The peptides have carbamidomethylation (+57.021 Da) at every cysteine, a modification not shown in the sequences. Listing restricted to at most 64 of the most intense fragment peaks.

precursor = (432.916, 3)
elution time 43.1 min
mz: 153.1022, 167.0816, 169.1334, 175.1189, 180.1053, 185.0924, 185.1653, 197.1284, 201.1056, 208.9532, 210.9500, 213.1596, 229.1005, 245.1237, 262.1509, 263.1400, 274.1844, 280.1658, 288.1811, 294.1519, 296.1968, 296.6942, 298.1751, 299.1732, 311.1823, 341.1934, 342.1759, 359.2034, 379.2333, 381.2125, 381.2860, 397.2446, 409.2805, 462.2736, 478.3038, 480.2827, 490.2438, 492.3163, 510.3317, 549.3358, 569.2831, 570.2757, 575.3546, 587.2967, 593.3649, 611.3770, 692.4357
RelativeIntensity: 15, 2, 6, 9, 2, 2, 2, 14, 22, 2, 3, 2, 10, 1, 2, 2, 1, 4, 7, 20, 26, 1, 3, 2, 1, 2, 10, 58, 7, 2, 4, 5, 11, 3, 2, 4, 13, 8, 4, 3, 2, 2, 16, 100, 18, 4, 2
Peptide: PVVLTTVPMPSR, probability 0.99
Elemental formula: C58H101N15O16S
Bond coverage: 10 of 11
From protein: Cyclic AMP-dependent transcription factor ATF-6 beta (ATF6B, Q99941)
What each peak is: 175.12 -> y1, 262.15 -> y2, 359.20 -> y3, 180.11 -> y3^2, 490.24 -> y4, 587.30 -> y5, 294.15 -> y5^2, 197.13 -> b2, 296.20 -> b3, 409.28 -> b4, 510.33 -> b5, 611.38 -> b6, 245.12 -> y2-17, 341.19 -> y3-18, 342.18 -> y3-17, 569.28 -> y5-18, 570.28 -> y5-17, 492.32 -> b5-18, 593.36 -> b6-18, 692.44 -> b7-18, 169.13 -> a2, 381.29 -> a4, 167.08 -> int PS-18, 185.09 -> int PS, 185.17 -> int VL-28, 201.11 -> int PM-28, 213.16 -> int VL, 229.10 -> int PM, 280.17 -> int TVP-18, 298.18 -> int TVP

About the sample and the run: Sample origin: Homo sapiens. Digestion protease: trypsin. Fragmentation method: HCD.